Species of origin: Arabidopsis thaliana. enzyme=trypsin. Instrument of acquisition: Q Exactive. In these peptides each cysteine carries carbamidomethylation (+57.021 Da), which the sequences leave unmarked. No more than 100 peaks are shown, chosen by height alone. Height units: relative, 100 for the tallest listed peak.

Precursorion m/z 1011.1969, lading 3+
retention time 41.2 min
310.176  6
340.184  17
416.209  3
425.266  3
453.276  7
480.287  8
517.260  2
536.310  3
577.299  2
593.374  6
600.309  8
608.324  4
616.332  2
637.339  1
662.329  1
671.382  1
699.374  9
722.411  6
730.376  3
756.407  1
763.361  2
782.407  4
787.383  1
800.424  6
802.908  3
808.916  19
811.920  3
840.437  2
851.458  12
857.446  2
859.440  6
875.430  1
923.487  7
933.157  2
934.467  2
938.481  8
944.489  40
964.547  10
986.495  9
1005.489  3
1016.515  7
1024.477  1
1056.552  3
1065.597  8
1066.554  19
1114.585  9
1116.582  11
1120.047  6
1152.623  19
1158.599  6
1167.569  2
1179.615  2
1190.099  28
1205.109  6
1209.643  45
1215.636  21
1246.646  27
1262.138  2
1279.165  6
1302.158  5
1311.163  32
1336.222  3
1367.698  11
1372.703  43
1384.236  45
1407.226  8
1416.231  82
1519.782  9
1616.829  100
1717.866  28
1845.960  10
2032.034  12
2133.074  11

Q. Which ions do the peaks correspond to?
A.
- y2, 310.176
- internal-PLEI, 453.276
- y4, 480.287
- y5, 593.374
- internal-PLEIM(ox), 600.309
- b13-H2O++, 699.374
- y6, 722.411
- b7-H2O, 782.407
- b7, 800.424
- y14++, 808.916
- y7, 851.458
- y15++, 859.440
- y16++, 923.487
- y25+++, 944.489
- y8, 964.547
- y18++, 1016.515
- y9, 1065.597
- y20++, 1116.582
- y10, 1152.623
- y21++, 1190.099
- y11, 1209.643
- y22++, 1246.646
- y23-CH4SO++, 1279.165
- y23-H2O++, 1302.158
- y23++, 1311.163
- y24++, 1367.698
- y12, 1372.703
- y25-CH4SO++, 1384.236
- y25-H2O++, 1407.226
- y25++, 1416.231
- y13, 1519.782
- y14, 1616.829
- y15, 1717.866
- y16, 1845.960
- y18, 2032.034
- y19, 2133.074

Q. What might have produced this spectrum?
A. TVPLEIM(ox)VTGEKTPFYGSTLEELGLYK 99%